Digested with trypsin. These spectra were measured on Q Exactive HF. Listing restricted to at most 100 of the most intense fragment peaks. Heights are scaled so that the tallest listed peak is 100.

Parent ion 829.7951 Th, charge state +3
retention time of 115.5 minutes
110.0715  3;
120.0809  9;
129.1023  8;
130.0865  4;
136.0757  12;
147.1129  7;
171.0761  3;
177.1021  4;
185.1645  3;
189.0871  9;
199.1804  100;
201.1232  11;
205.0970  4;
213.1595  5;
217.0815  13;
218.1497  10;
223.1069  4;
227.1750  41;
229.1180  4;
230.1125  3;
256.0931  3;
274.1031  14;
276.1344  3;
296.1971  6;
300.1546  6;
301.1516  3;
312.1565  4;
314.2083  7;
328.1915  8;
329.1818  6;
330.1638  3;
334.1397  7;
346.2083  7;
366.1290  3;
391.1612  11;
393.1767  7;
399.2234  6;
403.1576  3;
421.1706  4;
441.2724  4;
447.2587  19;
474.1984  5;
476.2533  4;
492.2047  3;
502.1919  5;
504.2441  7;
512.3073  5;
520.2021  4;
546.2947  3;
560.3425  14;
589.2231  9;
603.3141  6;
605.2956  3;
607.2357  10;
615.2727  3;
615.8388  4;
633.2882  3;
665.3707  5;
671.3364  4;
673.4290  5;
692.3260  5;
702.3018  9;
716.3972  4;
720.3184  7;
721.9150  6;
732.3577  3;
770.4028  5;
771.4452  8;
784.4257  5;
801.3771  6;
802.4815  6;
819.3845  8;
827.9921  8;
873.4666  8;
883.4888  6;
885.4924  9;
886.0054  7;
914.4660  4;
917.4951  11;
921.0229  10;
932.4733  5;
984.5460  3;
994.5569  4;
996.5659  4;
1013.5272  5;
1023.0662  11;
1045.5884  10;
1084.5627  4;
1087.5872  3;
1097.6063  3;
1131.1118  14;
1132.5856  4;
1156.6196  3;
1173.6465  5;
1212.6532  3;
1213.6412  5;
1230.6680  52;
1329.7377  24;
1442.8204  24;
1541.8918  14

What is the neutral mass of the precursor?
Neutral mass = 3 × (m/z − 1.00728) = 2486.363 Da.

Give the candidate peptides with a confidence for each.
ILSEGFADIVLVGQKDEILTQAK
Estimated confidence: 99%
Also possible: n/a

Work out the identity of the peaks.
  147.1129 y1
  218.1497 y2
  346.2083 y3
  447.2587 y4
  560.3425 y5
  673.4290 y6
  917.4951 y8
  1045.5884 y9
  1173.6465 y10
  1230.6680 y11
  615.8388 y11^2
  1329.7377 y12
  665.3707 y12^2
  1442.8204 y13
  721.9150 y13^2
  1541.8918 y14
  771.4452 y14^2
  827.9921 y15^2
  921.0229 y17^2
  994.5569 y18^2
  1023.0662 y19^2
  1087.5872 y20^2
  1131.1118 y21^2
  227.1750 b2
  314.2083 b3
  129.1023 y1-18
  130.0865 y1-17
  201.1232 y2-17
  329.1818 y3-17
  1156.6196 y10-17
  1212.6532 y11-18
  1213.6412 y11-17
  296.1971 b3-18
  199.1804 a2
  177.1021 internal GF-28
  185.1645 internal IV-28
  189.0871 internal SE-28
  205.0970 internal GF
  213.1595 internal IV
  217.0815 internal SE
  229.1180 internal DI
  230.1125 internal TQ
  256.0931 internal SEG-18
  274.1031 internal SEG
  276.1344 internal GFA
  300.1546 internal ADI
  301.1516 internal TQA
  312.1565 internal LSE-18
  330.1638 internal LSE
  334.1397 internal EGF
  391.1612 internal GFAD
  399.2234 internal ADIV
  421.1706 internal SEGF
  441.2724 internal DIVL
  120.0809 immonium F

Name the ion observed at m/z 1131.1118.
For m/z 1131.1118, the assignment is y21^2: the last 21 residues (SEGFADIVLVGQKDEILTQAK), charge 2+.

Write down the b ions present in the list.
b2 and b3.

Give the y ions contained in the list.
y1, y2, y3, y4, y5, y6, y8, y9, y10, y11, y12, y13, y14, y15, y17, y18, y19, y20 and y21.